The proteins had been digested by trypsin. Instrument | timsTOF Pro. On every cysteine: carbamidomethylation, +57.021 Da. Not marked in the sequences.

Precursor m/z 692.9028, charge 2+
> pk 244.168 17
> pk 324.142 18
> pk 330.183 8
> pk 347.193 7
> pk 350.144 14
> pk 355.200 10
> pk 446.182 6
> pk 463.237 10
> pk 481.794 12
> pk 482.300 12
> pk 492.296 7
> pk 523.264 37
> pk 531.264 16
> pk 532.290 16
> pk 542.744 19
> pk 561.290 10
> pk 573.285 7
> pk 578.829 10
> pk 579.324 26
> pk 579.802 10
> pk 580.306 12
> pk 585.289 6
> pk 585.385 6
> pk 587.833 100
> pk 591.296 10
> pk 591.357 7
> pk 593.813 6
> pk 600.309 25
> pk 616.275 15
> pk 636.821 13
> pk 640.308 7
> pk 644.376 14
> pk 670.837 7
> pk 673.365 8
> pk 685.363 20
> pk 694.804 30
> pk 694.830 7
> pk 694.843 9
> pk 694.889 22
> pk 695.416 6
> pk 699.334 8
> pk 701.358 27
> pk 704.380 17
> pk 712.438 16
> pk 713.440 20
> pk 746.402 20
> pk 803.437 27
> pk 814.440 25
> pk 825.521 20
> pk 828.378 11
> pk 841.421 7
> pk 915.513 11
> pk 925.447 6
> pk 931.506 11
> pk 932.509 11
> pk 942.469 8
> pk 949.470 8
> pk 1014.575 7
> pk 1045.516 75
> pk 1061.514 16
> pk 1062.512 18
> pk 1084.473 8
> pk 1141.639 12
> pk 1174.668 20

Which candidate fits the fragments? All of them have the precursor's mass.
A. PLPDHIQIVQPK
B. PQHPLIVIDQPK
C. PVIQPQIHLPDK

Chosen: A (PLPDHIQIVQPK).

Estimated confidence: confident
Fragment matches:
244.168  y(2)
350.144  internal-PDH
355.200  y(3)-NH3
481.794  y(8)++
482.300  y(8)++ 13C
492.296  internal-HIQI
578.829  y(10)-H2O++
579.324  y(10)-NH3++
587.833  y(10)++
644.376  y(11)++
673.365  b(6)
695.416  y(6)-NH3
712.438  y(6)
825.521  y(7)
1141.639  b(10)
1174.668  y(10)